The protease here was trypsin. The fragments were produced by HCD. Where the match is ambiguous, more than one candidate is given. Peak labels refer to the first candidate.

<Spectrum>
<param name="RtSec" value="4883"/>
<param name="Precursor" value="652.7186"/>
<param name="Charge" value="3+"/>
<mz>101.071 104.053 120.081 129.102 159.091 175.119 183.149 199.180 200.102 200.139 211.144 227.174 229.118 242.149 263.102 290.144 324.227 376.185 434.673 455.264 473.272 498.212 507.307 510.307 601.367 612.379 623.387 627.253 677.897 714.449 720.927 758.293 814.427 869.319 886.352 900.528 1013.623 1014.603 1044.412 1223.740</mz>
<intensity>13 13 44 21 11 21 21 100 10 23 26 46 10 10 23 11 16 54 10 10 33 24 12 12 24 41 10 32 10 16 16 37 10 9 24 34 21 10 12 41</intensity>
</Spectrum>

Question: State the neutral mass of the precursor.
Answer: The neutral mass is 1955.134 Da, from (m/z − 1.00728) × 3.

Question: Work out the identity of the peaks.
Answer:
mz,ion
101.071,imm Q
104.053,imm M
120.081,imm F
129.102,y(1)-H2O
159.091,imm W
183.149,int(PI-CO)
199.180,a(2)
211.144,int(PI)
227.174,b(2)
229.118,int(DL)
263.102,int(FD)
324.227,int(PII)
376.185,int(LFD)
455.264,y(4)-H2O
473.272,y(4)
507.307,y(8)^2
510.307,int(PIIW)
601.367,y(5)
612.379,y(10)^2
623.387,int(PIIWI)
677.897,y(11)^2
714.449,y(6)
900.528,y(7)
1013.623,y(8)
1223.740,y(10)

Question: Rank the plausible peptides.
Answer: LLFDLMPIIWIKPTQK
Estimated confidence: 0.99
Other candidates: n/a

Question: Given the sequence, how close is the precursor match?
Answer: The error is +1.1 ppm relative to the theoretical m/z of 652.7179.

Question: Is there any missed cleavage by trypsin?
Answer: None.

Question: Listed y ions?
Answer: y4, y5, y6, y7, y8, y10 and y11.